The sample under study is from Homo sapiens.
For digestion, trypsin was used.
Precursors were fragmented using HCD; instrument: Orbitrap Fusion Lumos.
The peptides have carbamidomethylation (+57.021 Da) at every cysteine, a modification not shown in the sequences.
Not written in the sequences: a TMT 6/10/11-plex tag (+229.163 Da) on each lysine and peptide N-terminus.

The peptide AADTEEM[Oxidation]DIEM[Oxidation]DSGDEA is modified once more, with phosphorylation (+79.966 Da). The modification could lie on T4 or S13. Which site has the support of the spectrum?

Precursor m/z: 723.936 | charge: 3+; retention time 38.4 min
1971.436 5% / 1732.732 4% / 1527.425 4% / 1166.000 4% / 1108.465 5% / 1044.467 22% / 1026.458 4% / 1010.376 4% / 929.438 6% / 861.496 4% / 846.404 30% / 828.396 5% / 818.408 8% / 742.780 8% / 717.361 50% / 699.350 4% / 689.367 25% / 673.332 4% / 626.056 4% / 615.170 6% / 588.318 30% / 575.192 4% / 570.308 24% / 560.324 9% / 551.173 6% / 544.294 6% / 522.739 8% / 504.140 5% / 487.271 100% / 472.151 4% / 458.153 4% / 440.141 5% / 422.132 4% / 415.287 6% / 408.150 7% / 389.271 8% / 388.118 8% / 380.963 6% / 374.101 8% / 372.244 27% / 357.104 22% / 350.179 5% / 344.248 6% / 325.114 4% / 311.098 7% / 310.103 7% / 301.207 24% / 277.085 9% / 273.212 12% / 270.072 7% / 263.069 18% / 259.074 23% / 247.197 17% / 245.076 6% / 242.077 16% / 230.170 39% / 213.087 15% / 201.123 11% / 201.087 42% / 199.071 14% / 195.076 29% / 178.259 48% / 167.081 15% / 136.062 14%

Agreement with b(4) at 588.318, b(5) at 717.361 and b(6) at 846.404 is found for S13 but not for T4. Modification site S13, peptide AADTEEM[Oxidation]DIEM[Oxidation]DS[Phospho]GDEA.

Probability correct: 0.99
Fragment annotation: 301.207 is b(1), 372.244 is b(2), 487.271 is b(3), 588.318 is b(4), 717.361 is b(5), 846.404 is b(6), 1108.465 is b(8), 201.087 is y(2)-H2O, 575.192 is y(6)-H3PO4, 570.308 is b(4)-H2O, 699.350 is b(5)-H2O, 828.396 is b(6)-H2O, 929.438 is b(7)-CH4SO, 1044.467 is b(8)-CH4SO, 273.212 is a(1), 344.248 is a(2), 560.324 is a(4), 689.367 is a(5), 818.408 is a(6), 245.076 is int(DE), 259.074 is int(EM[Oxidation]-H2O), 263.069 is int(M[Oxidation]D), 277.085 is int(EM[Oxidation]), 230.170 is whole tag